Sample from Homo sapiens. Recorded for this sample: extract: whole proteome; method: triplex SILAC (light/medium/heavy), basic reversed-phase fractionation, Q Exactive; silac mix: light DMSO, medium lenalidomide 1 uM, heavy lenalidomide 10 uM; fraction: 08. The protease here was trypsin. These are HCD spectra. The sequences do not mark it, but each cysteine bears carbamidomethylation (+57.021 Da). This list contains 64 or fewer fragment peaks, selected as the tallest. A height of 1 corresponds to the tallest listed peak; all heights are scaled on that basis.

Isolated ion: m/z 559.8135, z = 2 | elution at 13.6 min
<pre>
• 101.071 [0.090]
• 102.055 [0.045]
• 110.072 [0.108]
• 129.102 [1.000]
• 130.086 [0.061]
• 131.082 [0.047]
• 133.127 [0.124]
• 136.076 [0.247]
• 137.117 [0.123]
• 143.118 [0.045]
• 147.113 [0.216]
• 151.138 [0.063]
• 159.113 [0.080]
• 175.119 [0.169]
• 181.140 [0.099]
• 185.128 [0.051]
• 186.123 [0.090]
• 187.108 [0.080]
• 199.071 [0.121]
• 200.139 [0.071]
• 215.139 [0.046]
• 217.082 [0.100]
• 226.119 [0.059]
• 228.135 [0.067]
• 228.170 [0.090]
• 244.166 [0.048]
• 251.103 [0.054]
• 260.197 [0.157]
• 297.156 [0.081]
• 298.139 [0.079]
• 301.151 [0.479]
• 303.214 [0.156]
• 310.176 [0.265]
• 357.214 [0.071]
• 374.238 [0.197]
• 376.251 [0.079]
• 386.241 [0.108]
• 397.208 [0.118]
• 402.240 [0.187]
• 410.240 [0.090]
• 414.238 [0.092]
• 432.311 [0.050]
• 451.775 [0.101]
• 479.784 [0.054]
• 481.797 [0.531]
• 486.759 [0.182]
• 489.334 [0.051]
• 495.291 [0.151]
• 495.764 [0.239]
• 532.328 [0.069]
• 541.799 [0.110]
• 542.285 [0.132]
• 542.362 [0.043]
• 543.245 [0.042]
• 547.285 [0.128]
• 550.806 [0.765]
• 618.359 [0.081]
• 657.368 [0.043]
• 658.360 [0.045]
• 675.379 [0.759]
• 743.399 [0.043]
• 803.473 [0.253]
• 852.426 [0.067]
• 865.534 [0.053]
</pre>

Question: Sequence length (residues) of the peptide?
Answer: The peptide has 10 residues.

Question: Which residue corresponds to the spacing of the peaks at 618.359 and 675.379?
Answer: Spacing 57.020 -> glycine (G), residue mass 57.021.

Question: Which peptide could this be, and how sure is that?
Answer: ESVKGSLDRK (confidence 0.99)

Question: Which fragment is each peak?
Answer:
m/z 129.10: y1-H2O
m/z 550.81: p-H2O++
m/z 675.38: y6
m/z 803.47: y7
m/z 147.11: y1
m/z 402.24: y7++
m/z 486.76: b9++
m/z 303.21: y2
m/z 495.29: y9++
m/z 199.07: b2-H2O
m/z 386.24: int KGSL
m/z 451.78: y8++
m/z 217.08: b2
m/z 618.36: y5
m/z 298.14: b3-H2O
m/z 130.09: y1-NH3
m/z 102.06: a1
m/z 657.37: y6-H2O

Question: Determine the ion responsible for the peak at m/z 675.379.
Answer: mz=675.379; ion=y6; description=the last 6 residues (GSLDRK), charge 1+

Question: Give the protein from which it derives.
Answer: DCN1-like protein 1 (DCUN1D1, Q96GG9), residues 54 to 63.

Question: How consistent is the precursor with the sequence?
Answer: Compared with the calculated m/z (559.8118), the error amounts to +3.0 ppm.

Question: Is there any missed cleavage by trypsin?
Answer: 2 in total, after K4 and R9.